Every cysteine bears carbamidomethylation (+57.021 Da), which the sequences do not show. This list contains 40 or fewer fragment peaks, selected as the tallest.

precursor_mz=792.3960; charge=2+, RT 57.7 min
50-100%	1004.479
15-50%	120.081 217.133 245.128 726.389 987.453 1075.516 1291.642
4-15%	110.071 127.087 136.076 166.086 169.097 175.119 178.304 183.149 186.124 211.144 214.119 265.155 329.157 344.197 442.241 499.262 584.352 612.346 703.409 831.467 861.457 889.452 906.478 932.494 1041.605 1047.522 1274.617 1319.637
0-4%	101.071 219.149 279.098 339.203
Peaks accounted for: 166.086 (y1), 265.155 (y2), 329.157 (b3), 442.241 (b4), 499.262 (b5), 612.346 (b6), 726.389 (b7), 889.452 (b8), 1004.479 (b9), 1075.516 (b10), 1319.637 (b12), 987.453 (b9-17), 584.352 (a6), 861.457 (a8), 1047.522 (a10), 1291.642 (a12), 169.097 (internal AP), 217.133 (internal PF-28), 245.128 (internal PF), 279.098 (internal YD), 344.197 (internal PFV), 120.081 (F immonium), 136.076 (Y immonium)
Likeliest peptide: RGDIGLNYDAPFVF (prob. 99%)
Elemental formula: C74H106N18O21; Calculated mass: 1582.7780 Da; Precursor mass error: -0.3 ppm; Cleavages seen: 10 of 13; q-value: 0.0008; Protein: protein-glutamine gamma-glutamyltransferase (O3P69_015979, A0AAW0T978); Taxon: Scylla paramamosain; Precursor neutral mass: 1582.777 Da; Termini: one end was not made by the enzyme

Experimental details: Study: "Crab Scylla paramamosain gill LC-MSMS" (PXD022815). Species of origin: Scylla paramamosain. Label-free proteomics of mud crab gills to study responses to low (5 ppt) and high (33 ppt) salinity compared with 25 ppt control, after 6 hours and 10 days of exposure. Three individuals per group were sampled. The enzyme used for digestion was trypsin. Spectra were acquired by HCD fragmentation; the instrument was Orbitrap Fusion Lumos.